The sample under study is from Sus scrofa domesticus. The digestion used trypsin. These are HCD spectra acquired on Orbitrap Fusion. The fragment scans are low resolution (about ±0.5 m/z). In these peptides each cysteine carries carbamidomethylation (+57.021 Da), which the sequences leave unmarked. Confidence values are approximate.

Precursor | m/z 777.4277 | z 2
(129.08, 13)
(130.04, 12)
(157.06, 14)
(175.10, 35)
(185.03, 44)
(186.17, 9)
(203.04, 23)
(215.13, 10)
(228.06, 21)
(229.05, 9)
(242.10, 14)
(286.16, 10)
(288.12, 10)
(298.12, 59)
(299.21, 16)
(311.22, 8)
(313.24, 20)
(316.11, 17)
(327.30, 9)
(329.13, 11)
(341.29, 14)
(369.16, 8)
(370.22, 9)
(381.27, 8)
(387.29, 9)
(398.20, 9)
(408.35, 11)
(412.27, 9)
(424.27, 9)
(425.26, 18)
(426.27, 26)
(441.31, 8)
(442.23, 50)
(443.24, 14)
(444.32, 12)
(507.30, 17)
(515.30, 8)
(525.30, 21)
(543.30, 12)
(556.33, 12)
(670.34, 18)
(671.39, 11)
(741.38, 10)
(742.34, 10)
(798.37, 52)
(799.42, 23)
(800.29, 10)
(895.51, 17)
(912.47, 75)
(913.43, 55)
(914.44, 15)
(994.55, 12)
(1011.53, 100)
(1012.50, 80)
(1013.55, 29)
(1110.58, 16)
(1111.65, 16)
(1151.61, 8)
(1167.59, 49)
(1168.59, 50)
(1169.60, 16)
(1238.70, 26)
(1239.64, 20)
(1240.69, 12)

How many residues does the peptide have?
16 residues long.

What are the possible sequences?
TTLAGVVNGANNPGIR
Reliability: near certain

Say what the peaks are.
1011.53 → y10+
1012.50 → y10+ iso1
912.47 → y9+
298.12 → b3-H2O+
913.43 → y9+ iso1
798.37 → y8+
442.23 → y4+
1167.59 → y12+
185.03 → b2-H2O+
175.10 → y1+ or a2+
1238.70 → y13+
426.27 → b5-H2O+
799.42 → y8+ iso1
203.04 → b2+
525.30 → b6-H2O+
1239.64 → y13+ iso1
670.34 → y6+
425.26 → y4-NH3+
316.11 → b3+
1110.58 → y11+
157.06 → y1-H2O+
443.24 → y4+ iso1
543.30 → b6+
556.33 → y5+
741.38 → y7+
288.12 → a3+ or y2+
387.29 → b4+
424.27 → y4-H2O+
515.30 → a6+
369.16 → b4-H2O+

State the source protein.
Acid sphingomyelinase-like phosphodiesterase (A0A480YIE4), residues 324 to 339; it is shared, with other genes numbering 18.